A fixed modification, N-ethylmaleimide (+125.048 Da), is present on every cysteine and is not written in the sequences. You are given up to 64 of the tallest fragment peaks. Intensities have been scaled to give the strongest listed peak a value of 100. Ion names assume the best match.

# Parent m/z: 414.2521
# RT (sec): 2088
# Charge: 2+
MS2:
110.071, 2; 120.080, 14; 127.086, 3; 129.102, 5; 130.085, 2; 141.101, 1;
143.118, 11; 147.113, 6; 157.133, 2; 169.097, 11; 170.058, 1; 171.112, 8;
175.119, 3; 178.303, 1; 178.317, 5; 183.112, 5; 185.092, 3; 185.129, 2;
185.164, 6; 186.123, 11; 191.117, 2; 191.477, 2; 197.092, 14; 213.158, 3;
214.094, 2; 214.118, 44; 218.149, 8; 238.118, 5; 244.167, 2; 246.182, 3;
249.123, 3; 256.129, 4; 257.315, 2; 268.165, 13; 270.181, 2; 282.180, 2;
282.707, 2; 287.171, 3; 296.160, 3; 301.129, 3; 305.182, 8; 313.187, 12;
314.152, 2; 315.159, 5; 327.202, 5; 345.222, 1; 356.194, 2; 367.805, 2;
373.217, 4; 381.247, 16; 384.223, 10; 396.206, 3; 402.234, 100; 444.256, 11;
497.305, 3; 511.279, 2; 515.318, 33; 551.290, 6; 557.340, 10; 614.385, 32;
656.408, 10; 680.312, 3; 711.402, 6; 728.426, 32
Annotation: 147.113 [y1], 218.149 [y2], 305.182 [y3], 402.234 [y4], 515.318 [y5], 614.385 [y6], 728.426 [y7], 214.118 [b2], 313.187 [b3], 129.102 [y1-18], 130.085 [y1-17], 287.171 [y3-18], 384.223 [y4-18], 497.305 [y5-18], 711.402 [y7-17], 197.092 [b2-17], 296.160 [b3-17], 186.123 [a2], 185.092 [int(PS)], 185.164 [int(VI-28)], 213.158 [int(VI)], 238.118 [int(PSA-18)], 256.129 [int(PSA)], 327.202 [int(NVI)]
Likeliest peptide: VNVIPSAK, probability 0.99
Mods: none; Intensity explained: 66%; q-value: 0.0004; Neutral mass: 826.490 Da

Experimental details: The study's record names Yarrowia lipolytica and Rhodotorula toruloides. The sample: strain: IFO0880; material: cells; method: label-free data-dependent acquisition, Orbitrap Fusion Lumos. Proteins were digested with trypsin. The spectra were recorded with HCD fragmentation.